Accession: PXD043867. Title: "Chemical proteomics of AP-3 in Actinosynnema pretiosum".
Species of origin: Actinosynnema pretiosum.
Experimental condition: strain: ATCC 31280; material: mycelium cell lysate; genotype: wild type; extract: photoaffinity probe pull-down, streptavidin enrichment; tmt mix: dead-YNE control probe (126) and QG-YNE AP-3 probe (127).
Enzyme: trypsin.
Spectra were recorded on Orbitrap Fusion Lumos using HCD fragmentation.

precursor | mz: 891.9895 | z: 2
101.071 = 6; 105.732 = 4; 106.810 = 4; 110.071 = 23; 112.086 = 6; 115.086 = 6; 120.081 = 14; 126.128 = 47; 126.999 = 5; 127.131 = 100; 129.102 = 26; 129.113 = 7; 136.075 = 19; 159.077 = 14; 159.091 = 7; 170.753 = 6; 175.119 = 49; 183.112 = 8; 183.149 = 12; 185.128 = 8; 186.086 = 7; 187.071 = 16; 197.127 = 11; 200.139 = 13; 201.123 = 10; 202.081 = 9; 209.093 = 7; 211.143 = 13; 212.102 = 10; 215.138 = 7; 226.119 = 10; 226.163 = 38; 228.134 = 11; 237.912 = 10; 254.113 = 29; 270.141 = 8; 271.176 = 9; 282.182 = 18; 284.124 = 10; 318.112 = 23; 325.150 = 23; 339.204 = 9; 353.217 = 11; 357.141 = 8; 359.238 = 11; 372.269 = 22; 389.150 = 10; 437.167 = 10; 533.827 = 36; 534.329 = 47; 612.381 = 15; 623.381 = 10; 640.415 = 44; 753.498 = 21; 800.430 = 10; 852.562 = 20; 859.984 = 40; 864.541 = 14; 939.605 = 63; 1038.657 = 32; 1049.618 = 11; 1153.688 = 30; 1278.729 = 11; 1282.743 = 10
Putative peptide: GELSNEDVSVLPLAALR 90%
Modified residues: none
Calculated monoisotopic mass: 1781.9523 Da
Precursor error: +6.8 ppm
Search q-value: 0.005
Taxon: Actinosynnema pretiosum
Precursor neutral mass: 1781.964 Da
Order taken from the database: G1-E2, L3-N5, P12-A14, A15-L16
Fragment matches: 112.086 imm R-NH3, 129.113 imm R, 159.077 a2, 175.119 y1, 187.071 b2, 271.176 y2-NH3, 282.182 internal PLA, 353.217 internal PLAA, 359.238 y3, 623.381 y6-NH3, 640.415 y6, 753.498 y7, 852.562 y8, 939.605 y9, 1038.657 y10, 1153.688 y11, 1282.743 y12